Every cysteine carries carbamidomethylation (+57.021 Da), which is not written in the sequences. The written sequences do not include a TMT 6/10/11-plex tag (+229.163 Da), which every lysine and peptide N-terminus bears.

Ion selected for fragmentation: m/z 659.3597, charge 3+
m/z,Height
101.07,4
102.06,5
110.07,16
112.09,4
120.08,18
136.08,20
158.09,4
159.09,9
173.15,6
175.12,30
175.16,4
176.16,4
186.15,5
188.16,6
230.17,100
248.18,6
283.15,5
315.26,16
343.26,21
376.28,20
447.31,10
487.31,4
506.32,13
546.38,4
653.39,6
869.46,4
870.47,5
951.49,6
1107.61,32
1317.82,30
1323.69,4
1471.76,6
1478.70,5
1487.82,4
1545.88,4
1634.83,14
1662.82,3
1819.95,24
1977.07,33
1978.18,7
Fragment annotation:
175.12 y1
1107.61 y7
1323.69 y9
343.26 b1
506.32 b2
653.39 b3
869.46 b5
1487.82 b9
158.09 y1-17
315.26 a1
101.07 Imm-Q
112.09 Imm-R-17
120.08 Imm-F
136.08 Imm-Y
159.09 Imm-W
230.17 tag ion
Call: IYFTDSSSKWQR
Estimated confidence: very strong
Mods: only the fixed ones; Chemical formula: C85[13C]8H140N20[15N]2O25; Calculated mass: 1975.0569 Da; Precursor error: +0.2 ppm; Matched intensity: 55%; Bonds covered: 6 of 11; Source protein: Adipocyte plasma membrane-associated protein (APMAP, Q9HDC9); Residues: 212-223; Organism: Homo sapiens; Order taken from the database: T4-D5, S6-K9, W10-Q11

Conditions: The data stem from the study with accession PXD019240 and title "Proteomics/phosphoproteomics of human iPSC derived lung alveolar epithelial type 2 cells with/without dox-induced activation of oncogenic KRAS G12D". The sample is from Homo sapiens. Proteolysis was carried out with trypsin. Acquisition was done on Q Exactive HF-X. Processing: isotope clusters collapsed and converted to charge 1; other peaks left as measured.